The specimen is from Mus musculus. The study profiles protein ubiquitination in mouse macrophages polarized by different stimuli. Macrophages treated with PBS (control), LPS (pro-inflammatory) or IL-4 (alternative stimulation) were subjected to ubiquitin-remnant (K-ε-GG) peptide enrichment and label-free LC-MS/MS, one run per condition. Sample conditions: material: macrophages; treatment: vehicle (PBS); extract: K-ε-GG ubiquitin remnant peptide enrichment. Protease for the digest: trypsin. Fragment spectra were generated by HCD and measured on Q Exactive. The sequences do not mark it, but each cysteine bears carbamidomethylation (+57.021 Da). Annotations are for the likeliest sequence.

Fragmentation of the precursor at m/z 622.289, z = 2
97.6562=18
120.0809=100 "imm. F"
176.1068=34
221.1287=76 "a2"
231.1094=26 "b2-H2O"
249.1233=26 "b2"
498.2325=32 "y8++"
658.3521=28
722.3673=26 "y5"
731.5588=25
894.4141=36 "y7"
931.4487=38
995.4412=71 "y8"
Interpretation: FTTGDAM[Oxidation]SK[GG]R, 90%
Modified residues: oxidation on M7 and a diglycine remnant of ubiquitin on K9
Molecular formula: C50H82N16O19S
Backbone bonds with an ion: 3 of 9
Protein match: Coactosin-like protein (Cotl1, Q9CQI6)
Organism: Mus musculus
Observed mass: 1242.563 Da
Order not shown by the fragments: F1-T2, G4-D5, A6-R10